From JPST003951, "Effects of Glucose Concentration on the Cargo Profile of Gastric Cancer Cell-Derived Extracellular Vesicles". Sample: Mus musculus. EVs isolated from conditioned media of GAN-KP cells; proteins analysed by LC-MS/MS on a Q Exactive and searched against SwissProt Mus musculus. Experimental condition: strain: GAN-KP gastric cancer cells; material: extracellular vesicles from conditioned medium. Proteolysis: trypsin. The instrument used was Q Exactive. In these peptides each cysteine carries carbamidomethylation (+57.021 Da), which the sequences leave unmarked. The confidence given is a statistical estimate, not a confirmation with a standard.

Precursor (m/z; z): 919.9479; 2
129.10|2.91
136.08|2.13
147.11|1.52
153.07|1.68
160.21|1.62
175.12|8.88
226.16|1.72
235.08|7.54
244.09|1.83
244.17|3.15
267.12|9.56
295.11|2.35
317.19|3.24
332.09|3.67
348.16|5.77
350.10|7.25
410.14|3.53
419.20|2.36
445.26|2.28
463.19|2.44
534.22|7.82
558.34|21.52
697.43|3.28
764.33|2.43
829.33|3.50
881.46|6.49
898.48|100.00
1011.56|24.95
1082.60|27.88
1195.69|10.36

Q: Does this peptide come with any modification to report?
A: Yes (oxidation on M5).

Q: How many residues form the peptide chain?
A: Number of residues: 16.

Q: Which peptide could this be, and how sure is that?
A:
- MYDSM[+15.9949]LALPQDLQAAR (confident, 99%)

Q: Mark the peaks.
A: 136.08 is immonium Y | 175.12 is y1 | 235.08 is internal SM[+15.9949] | 244.09 is internal QD | 267.12 is a2 | 295.11 is b2 | 317.19 is y3 | 332.09 is internal DSM[+15.9949]-H2O | 348.16 is internal SM[+15.9949]L | 350.10 is internal DSM[+15.9949] | 410.14 is b3 | 419.20 is internal SM[+15.9949]LA | 445.26 is y4 | 558.34 is y5 | 764.33 is b7-CH4SO | 881.46 is y8-NH3 | 898.48 is y8 | 1011.56 is y9 | 1082.60 is y10 | 1195.69 is y11

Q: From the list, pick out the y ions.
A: y1, y3, y4, y5, y8, y9, y10 and y11.